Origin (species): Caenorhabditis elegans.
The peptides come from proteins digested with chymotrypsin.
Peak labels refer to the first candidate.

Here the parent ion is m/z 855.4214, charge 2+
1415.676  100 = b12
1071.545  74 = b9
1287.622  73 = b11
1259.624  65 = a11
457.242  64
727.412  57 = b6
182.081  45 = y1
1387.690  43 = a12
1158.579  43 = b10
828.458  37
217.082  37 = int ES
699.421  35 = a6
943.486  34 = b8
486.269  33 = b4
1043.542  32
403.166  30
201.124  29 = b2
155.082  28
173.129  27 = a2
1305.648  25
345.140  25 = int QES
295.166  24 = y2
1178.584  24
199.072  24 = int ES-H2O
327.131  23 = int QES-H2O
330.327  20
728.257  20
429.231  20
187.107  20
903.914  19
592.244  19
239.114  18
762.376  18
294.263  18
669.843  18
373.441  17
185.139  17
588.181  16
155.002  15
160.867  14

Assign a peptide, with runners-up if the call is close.
SLERLQESQSEQIY
Conf.: 99%

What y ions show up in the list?
y1 and y2.

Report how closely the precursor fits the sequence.
m/z calculated: 855.4207. Resulting error: +0.8 ppm.

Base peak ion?
That's b12 at m/z 1415.676, in other words the first 12 residues (SLERLQESQSEQ), charge 1+.